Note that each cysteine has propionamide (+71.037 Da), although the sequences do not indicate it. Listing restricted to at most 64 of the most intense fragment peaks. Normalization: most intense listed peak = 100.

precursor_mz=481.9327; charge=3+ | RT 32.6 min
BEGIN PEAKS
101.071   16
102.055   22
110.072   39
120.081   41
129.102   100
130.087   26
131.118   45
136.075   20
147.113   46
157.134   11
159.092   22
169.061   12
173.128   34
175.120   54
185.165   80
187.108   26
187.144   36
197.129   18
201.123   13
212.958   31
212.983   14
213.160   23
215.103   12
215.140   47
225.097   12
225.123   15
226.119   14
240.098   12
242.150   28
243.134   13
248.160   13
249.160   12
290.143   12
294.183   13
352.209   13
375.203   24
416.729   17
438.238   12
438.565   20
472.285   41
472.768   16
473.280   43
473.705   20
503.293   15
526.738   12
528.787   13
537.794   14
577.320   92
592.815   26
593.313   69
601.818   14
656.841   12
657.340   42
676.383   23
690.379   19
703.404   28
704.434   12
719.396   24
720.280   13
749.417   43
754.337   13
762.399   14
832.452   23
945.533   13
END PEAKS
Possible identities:
1. LQQEIESLKAER: very high
Modifications: none
Molecular formula: C61H106N18O22
Calculated mass: 1442.7729 Da
Explained intensity: 30%
Bonds covered: 8 of 11
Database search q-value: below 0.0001
Source protein: Coiled-coil domain-containing protein 93 (CCDC93, A0AAA9RRF6)
Position in protein: 474-485
Species: Bos taurus
Residues whose order the peaks leave open: L1-Q2, S7-L8, A10-E11
Marked peaks:
101.071,Imm-Q
102.055,Imm-E
175.120,y1
225.123,b2-NH3
242.150,b2
352.209,y6++
375.203,y3
416.729,y7++
473.280,y8++
503.293,y4
528.787,y9-H2O++
537.794,y9++
592.815,y10-H2O++
593.313,y10-NH3++
601.818,y10++
656.841,y11-H2O++
657.340,y11-NH3++
703.404,y6
832.452,y7
945.533,y8

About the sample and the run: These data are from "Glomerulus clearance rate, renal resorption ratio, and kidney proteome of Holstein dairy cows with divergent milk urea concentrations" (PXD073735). This sample is of Bos taurus origin. Recorded for this sample: strain: German Holstein; material: kidney cortex and medulla; medium: total mixed ration, 15% crude protein. Digestion was done with trypsin. Data acquired on Q Exactive HF.